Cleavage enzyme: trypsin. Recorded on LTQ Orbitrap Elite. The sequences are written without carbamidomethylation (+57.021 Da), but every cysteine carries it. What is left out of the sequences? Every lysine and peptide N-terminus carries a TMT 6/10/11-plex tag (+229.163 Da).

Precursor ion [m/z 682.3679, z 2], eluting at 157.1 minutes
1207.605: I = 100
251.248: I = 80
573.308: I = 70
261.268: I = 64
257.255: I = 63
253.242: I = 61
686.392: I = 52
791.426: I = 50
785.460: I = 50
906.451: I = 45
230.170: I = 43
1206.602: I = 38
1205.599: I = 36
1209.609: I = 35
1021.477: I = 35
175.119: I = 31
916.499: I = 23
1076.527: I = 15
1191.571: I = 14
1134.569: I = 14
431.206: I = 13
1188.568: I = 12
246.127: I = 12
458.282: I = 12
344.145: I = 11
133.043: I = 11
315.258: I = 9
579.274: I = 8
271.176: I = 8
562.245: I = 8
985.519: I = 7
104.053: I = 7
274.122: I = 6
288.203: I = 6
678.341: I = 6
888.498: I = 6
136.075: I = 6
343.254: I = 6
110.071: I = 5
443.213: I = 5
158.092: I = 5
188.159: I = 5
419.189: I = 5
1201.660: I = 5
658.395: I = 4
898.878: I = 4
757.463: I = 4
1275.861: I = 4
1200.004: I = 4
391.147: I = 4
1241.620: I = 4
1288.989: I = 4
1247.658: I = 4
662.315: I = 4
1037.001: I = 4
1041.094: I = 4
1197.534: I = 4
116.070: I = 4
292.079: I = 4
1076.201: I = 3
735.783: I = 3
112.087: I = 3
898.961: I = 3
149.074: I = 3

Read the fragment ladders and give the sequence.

The precursor's neutral mass is 1362.721 Da, given m/z 682.3679 and charge 2+.

From a start of water plus a proton (19.018), the y ions read from the C-terminal end:
y1 175.119: +156.101 = R
y2 288.203: +113.084 = L/I
y4 579.274: +291.071 = a gap that may be C(+57.02) + M (this step gives no order)
y5 678.341: +99.067 = V
y6 791.426: +113.085 = L/I
y7 906.451: +115.025 = D
y8 1021.477: +115.026 = D
How far from the last y ion to MH+? 342.25 = L/I with the terminal +229.16

b ions in order from the N-terminus, measured from a proton (1.007):
b1 343.254: +342.247 = L/I with the terminal +229.16
b2 458.282: +115.028 = D
b3 573.308: +115.026 = D
b4 686.392: +113.084 = L/I
b5 785.460: +99.068 = V
b6 916.499: +131.039 = M
b7 1076.527: +160.028 = C(+57.02)
MH+ minus water minus the last b ion: 269.19 = a gap that may be L/I + R (this step gives no order)

Match = IDDIVMCIR, mass (calc.) = 1362.720 Da. Telling L from I takes more than these masses.

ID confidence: 0.99
Identified fragments: Imm-M 104.053, Imm-R-NH3 112.087, Imm-C(cam) 133.043, y1-NH3 158.092, y1 175.119, intact tag 230.170, y2-NH3 271.176, y2 288.203, a1 315.258, b1 343.254, DDI internal 344.145, VMC internal 391.147, y3-NH3 431.206, DDIV internal 443.213, b2 458.282, y4-NH3 562.245, b3 573.308, y4 579.274, a4 658.395, y5 678.341, b4 686.392, a5 757.463, b5 785.460, y6 791.426, y7 906.451, b6 916.499, y8 1021.477, b7 1076.527